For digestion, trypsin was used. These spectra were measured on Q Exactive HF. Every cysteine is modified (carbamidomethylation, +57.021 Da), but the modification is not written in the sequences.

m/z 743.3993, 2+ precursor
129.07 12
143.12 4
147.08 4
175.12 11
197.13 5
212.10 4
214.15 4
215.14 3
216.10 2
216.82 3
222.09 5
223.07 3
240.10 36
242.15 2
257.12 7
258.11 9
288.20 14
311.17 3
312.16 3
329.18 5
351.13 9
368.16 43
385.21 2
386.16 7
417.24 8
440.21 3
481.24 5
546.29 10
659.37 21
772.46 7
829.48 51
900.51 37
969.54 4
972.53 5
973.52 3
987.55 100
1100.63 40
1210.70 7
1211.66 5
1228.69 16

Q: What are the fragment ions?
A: 129.07 = internal AG, 175.12 = y1, 214.15 = internal QL-28, 216.10 = internal SAG, 240.10 = b2-18, 242.15 = internal QL, 257.12 = internal QQ, 258.11 = b2, 288.20 = y2, 311.17 = internal QLS-18, 329.18 = internal QLS, 368.16 = b3-18, 386.16 = b3, 417.24 = y3, 481.24 = b4-18, 546.29 = y4, 659.37 = y5, 772.46 = y6, 829.48 = y7, 900.51 = y8, 969.54 = y9-18, 987.55 = y9, 1100.63 = y10, 1211.66 = y11-17, 1228.69 = y11

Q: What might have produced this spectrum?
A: EQQLSAGIIEELR (0.99)

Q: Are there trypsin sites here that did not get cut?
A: Missed cleavages: none.

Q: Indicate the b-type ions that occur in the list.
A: b2 and b3.

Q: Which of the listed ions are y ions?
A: y1, y2, y3, y4, y5, y6, y7, y8, y9, y10 and y11.